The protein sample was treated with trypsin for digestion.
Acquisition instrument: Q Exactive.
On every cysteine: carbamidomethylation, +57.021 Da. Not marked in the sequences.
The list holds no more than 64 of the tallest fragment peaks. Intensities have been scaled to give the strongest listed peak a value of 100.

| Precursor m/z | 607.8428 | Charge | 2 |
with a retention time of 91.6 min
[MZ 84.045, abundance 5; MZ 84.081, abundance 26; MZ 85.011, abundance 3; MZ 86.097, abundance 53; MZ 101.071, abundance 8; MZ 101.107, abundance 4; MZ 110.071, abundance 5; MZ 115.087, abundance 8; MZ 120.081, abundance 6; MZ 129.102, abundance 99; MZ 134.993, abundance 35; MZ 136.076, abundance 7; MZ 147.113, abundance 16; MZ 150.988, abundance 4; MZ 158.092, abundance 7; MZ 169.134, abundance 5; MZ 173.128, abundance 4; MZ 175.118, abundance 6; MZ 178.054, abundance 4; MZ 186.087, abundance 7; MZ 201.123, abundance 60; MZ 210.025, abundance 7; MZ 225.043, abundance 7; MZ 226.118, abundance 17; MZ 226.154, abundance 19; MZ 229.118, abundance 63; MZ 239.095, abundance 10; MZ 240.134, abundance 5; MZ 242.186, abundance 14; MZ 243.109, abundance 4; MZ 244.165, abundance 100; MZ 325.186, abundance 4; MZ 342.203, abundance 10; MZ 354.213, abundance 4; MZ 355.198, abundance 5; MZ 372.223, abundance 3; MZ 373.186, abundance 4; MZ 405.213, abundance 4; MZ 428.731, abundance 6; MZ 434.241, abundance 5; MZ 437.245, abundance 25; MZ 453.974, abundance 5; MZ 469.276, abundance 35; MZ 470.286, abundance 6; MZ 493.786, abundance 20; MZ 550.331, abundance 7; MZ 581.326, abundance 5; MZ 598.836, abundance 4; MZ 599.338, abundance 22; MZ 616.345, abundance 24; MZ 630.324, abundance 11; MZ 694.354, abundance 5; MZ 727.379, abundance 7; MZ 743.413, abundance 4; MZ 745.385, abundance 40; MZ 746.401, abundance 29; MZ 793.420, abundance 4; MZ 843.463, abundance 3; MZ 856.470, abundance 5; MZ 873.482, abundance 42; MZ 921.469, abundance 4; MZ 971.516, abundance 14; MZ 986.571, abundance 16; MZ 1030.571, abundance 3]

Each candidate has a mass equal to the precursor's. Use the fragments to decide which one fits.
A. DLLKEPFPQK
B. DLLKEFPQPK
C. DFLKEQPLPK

Select B (DLLKEFPQPK).

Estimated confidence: very strong
Fragment ions:
m/z 147.113: y1 +K
m/z 244.165: y2 +P
m/z 372.223: y3 +Q
m/z 469.276: y4 +P
m/z 616.345: y5 +F
m/z 745.385: y6 +E
m/z 873.482: y7 +K
m/z 437.245: y7²⁺
m/z 986.571: y8 +L
m/z 493.786: y8²⁺
m/z 550.331: y9²⁺ +L
m/z 229.118: b2 +DL
m/z 342.203: b3 +L
m/z 599.338: b5 +KE
m/z 746.401: b6 +F
m/z 843.463: b7 +P
m/z 971.516: b8 +Q
m/z 129.102: y1-H2O
m/z 226.154: y2-H2O
m/z 354.213: y3-H2O
m/z 355.198: y3-NH3
m/z 727.379: y6-H2O
m/z 428.731: y7-NH3²⁺
m/z 581.326: b5-H2O
m/z 201.123: a2
m/z 598.836: prec-H2O²⁺
m/z 226.118: int. PQ
m/z 242.186: int. LK
m/z 373.186: int. FPQ
m/z 405.213: int. KEF
m/z 84.045: imm(E-H2O)
m/z 84.081: imm(K-NH3)
m/z 86.097: imm(L/I)
m/z 101.071: imm(Q)
m/z 101.107: imm(K)
m/z 120.081: imm(F)